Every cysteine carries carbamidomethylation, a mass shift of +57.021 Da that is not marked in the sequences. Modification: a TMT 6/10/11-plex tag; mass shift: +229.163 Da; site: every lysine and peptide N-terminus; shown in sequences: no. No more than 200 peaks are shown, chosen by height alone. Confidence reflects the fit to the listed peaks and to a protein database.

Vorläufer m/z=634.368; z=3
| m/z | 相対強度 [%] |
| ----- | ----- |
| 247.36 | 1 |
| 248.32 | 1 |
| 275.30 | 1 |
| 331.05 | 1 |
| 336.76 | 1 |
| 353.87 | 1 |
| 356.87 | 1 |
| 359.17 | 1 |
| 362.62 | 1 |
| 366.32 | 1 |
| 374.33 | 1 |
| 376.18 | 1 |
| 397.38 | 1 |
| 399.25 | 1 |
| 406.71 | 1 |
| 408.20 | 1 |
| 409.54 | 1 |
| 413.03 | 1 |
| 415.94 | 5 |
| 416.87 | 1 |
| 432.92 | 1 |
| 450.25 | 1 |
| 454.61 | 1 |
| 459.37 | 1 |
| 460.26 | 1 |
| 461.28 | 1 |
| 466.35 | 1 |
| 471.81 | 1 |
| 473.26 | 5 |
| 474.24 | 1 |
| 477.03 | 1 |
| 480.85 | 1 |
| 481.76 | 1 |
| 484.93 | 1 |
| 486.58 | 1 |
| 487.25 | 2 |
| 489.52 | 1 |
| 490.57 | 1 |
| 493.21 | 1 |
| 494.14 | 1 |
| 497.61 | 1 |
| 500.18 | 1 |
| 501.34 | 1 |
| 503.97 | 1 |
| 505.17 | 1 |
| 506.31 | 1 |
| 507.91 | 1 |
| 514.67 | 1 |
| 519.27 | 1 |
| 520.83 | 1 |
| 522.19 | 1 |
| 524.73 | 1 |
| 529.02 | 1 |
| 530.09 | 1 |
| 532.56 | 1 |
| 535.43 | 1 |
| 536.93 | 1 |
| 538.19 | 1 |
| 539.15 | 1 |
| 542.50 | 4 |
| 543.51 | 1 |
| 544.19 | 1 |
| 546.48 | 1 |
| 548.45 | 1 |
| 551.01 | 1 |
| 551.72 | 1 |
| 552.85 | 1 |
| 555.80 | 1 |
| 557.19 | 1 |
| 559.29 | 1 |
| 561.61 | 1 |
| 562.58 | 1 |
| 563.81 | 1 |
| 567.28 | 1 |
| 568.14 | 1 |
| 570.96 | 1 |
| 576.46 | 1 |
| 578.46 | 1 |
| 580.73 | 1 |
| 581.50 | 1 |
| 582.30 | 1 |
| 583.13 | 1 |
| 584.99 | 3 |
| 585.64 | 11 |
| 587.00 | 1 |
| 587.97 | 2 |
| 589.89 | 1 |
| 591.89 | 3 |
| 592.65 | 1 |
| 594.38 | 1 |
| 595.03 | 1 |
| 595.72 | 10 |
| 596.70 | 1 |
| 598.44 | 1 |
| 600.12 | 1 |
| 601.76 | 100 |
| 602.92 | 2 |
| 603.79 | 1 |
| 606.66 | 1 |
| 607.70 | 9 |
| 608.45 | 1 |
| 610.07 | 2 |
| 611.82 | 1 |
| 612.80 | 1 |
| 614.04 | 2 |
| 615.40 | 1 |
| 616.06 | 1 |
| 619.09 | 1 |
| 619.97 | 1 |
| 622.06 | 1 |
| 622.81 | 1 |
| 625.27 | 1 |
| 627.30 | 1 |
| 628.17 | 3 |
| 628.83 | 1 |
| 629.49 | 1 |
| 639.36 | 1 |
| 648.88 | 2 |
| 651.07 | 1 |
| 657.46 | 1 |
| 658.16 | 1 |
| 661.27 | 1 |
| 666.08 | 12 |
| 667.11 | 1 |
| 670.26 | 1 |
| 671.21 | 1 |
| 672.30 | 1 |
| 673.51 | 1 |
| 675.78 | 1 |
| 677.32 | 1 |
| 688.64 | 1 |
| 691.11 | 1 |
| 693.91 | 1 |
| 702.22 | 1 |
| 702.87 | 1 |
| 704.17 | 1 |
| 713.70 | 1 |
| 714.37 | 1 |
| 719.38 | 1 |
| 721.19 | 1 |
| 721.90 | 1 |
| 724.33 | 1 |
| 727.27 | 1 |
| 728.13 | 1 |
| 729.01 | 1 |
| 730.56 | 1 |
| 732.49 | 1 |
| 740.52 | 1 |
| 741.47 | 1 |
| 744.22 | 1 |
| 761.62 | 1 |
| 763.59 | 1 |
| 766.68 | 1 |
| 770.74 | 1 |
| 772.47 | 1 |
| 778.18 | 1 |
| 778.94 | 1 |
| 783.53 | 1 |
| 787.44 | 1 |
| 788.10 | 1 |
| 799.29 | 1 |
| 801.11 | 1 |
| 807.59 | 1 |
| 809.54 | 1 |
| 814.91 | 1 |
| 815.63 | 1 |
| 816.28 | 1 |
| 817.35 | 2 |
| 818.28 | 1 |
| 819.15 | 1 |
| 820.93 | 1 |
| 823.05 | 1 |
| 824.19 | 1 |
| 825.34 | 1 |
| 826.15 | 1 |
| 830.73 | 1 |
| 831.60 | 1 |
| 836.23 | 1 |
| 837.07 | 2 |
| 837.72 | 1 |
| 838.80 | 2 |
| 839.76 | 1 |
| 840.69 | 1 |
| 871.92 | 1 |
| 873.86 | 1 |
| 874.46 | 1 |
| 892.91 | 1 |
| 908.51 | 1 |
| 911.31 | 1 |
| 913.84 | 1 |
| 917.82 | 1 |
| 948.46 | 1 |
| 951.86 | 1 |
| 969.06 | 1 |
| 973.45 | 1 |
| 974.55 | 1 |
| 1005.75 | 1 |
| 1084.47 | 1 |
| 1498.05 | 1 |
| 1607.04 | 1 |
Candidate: KDDKS(+79.97)SPK
Posterior probability: 0.65
Assignments:
ion	m/z
y2	473.26
b6-H3PO4^2+	666.08
precursor-H3PO4^3+	601.76
y2 isotope	474.24

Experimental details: The sample was obtained from Mus musculus. Sample conditions: material: striatum; treatment: L-DOPA; extract: phosphopeptide enrichment (Fe-NTA). Proteolysis: trypsin. The spectra come from Orbitrap Fusion, and fragmentation was by CID. Fragments were measured at unit resolution, so match them within 0.5 m/z.